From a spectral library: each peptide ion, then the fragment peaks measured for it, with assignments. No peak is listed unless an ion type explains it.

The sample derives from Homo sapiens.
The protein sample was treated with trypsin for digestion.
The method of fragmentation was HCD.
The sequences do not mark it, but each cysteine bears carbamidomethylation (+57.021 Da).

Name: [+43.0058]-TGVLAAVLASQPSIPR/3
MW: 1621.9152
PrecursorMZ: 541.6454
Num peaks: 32
184.071 18 b2-H2O
185.128 7 LA internal
185.165 4 VL-CO internal
198.087 4 SQ-H2O internal
202.082 5 b2
213.160 4 VL internal
216.097 6 SQ internal
228.133 5 y4-NH3++
242.149 11 AAV internal
255.143 7 y2-NH3
256.165 11 LAA internal
272.171 15 y2
273.154 26 a3
284.197 7 VLA internal
285.173 16 y5++
301.150 38 b3
355.232 12 VLAA internal
385.256 4 y3
414.231 14 b4
472.287 7 y4
485.269 14 b5
556.307 13 b6
569.339 100 y5
655.374 8 b7
680.370 4 y6-NH3
697.396 9 y6
767.407 4 y7-NH3
784.428 31 y7
838.443 4 y8-NH3
855.466 32 y8
968.549 24 y9
1067.610 4 y10
How sure: firm, 99%

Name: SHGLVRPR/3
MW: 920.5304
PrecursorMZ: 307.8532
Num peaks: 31
110.072 28 immonium H
112.088 4 immonium R-NH3
143.119 15 GL-CO internal
157.109 2 y1-H2O
167.094 9 HG-CO internal
171.114 5 GL internal
175.120 13 y1
195.089 6 HG internal
197.104 10 a2
207.089 3 b2-H2O
225.099 20 b2
254.162 2 y2-H2O
255.146 3 y2-NH3
255.662 2 y4-NH3++
264.175 3 y4++
272.173 14 y2
278.841 73 y7+++
282.121 2 b3
301.849 2 precursor-H2O+++
320.718 5 y5++
340.715 3 y6-NH3++
349.228 100 y6++
395.205 2 b4
409.244 2 y7-NH3++
411.248 6 y3-NH3
417.758 10 y7++
426.283 2 GLVR internal
428.274 1 y3
510.317 17 y4-NH3
527.343 2 y4
680.423 2 y6-NH3
How sure: firm, 99%